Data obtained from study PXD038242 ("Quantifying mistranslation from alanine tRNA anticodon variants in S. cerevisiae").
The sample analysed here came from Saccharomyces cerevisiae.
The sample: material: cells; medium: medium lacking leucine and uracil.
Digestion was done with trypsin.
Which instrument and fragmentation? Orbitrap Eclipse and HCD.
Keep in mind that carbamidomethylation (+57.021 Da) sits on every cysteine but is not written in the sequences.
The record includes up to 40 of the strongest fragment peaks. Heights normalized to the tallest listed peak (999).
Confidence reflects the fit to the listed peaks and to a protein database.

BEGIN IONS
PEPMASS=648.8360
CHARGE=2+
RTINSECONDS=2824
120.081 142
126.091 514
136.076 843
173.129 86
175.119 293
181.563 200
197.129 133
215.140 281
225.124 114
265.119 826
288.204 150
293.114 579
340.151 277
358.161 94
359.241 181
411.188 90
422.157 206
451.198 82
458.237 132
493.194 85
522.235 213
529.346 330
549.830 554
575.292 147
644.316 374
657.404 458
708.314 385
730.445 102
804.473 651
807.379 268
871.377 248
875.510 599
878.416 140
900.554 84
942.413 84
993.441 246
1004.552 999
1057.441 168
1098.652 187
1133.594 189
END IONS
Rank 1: YEEAFQK[+42.0106]ALR (confidence 0.99)
Calculated monoisotopic mass: 1295.6510 Da | Matched intensity: 60% | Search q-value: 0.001 | Source protein: Carbamoyl phosphate synthase arginine-specific large chain (CPA2, P03965) | Taxon: Saccharomyces cerevisiae | Observed mass: 1295.657 Da | Termini: one end was not made by the enzyme
Interpreted peaks:
ion	m/z
imm F	120.08
imm K(ac)-NH3	126.09
imm Y	136.08
y1	175.12
a2	265.12
y2	288.20
b2	293.11
y3	359.24
b3	422.16
b4	493.19
y4	529.35
y5	657.40
y6	804.47
y7	875.51
y8	1004.55
y9	1133.59